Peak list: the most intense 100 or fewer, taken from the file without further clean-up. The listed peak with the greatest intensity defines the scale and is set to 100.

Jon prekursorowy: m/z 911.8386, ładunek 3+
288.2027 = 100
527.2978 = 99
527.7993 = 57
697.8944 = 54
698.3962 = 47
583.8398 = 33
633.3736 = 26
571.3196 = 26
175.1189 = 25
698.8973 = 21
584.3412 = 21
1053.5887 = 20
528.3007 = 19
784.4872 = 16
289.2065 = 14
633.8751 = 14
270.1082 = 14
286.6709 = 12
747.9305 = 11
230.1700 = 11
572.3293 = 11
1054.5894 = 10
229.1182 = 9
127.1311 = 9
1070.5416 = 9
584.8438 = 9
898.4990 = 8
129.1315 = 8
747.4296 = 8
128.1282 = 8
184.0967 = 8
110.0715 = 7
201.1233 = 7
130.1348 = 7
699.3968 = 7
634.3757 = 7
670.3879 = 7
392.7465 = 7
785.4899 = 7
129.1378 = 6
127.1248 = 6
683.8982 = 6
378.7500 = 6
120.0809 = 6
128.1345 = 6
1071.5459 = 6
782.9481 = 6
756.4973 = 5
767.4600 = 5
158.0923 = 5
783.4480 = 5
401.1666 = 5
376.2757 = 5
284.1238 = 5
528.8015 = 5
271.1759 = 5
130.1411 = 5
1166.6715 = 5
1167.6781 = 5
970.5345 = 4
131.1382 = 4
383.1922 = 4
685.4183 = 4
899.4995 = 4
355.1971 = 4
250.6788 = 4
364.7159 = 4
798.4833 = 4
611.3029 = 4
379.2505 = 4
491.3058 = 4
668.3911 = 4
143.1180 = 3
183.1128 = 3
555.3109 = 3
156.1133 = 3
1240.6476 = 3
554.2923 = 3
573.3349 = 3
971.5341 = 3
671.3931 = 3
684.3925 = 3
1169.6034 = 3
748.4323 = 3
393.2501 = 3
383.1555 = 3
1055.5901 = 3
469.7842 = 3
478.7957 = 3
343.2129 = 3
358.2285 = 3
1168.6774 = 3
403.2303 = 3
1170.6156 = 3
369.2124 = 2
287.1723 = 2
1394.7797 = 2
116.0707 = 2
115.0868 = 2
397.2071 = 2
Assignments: 127.1248 reporter ion; 127.1311 reporter ion; 128.1282 reporter ion; 128.1345 reporter ion; 129.1315 reporter ion; 129.1378 reporter ion; 130.1348 reporter ion; 130.1411 reporter ion; 131.1382 reporter ion; 158.0923 y1-NH3; 175.1189 y1; 201.1233 int DI-CO; 229.1182 int DI; 230.1700 whole tag; 270.1082 int PGD; 271.1759 y2-NH3; 284.1238 int PAD; 286.6709 b3^2; 287.1723 b3^2 isotope; 288.2027 y2; 289.2065 y2 isotope; 343.2129 b4^2; 383.1922 int PGDI; 392.7465 b5^2; 393.2501 b5^2 isotope; 397.2071 int PADI; 401.1666 int GDK[Succinyl]; 403.2303 y3; 469.7842 b7^2; 527.2978 b8^2; 527.7993 b8^2 isotope; 528.3007 b8^2 2nd isotope; 528.8015 b8^2 3rd isotope; 554.2923 y5-NH3; 555.3109 b3-NH3; 571.3196 y5; 583.8398 b9^2; 584.3412 b9^2 isotope; 584.8438 b9^2 2nd isotope; 611.3029 int PGDIVE; 633.3736 b10^2; 633.8751 b10^2 isotope; 634.3757 b10^2 2nd isotope; 668.3911 b4-NH3; 670.3879 y6; 671.3931 y6 isotope; 685.4183 b4; 697.8944 b11^2; 698.3962 b11^2 isotope; 698.8973 b11^2 2nd isotope; 699.3968 b11^2 3rd isotope; 747.4296 b12^2; 747.9305 b12^2 isotope; 748.4323 b12^2 2nd isotope; 756.4973 a5; 767.4600 b5-NH3; 782.9481 b13^2; 783.4480 b13^2 isotope; 784.4872 b5; 785.4899 b5 isotope; 898.4990 y7; 899.4995 y7 isotope; 1053.5887 b8; 1054.5894 b8 isotope; 1055.5901 b8 2nd isotope; 1070.5416 y9; 1071.5459 y9 isotope; 1166.6715 b9; 1167.6781 b9 isotope; 1168.6774 b9 2nd isotope; 1240.6476 y11; 1394.7797 b11
Peptide candidates: {"[TMT6plex]-ARDIVPGDIVEVAVGDK[Succinyl]VPADIR": 0.60, "[TMT6plex]-ARDIVPGDIVEVAVGDK[Succinyl]VPADLR": 0.25}
The sequence fits with Ile and with Leu.

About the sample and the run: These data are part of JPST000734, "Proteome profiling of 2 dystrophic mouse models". The biological material was derived from Mus musculus. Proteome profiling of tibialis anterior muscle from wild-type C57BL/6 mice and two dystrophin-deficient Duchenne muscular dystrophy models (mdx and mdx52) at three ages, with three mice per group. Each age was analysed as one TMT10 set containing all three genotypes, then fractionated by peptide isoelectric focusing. Proteolysis: trypsin. Acquisition details: instrument Q Exactive, fragmentation HCD.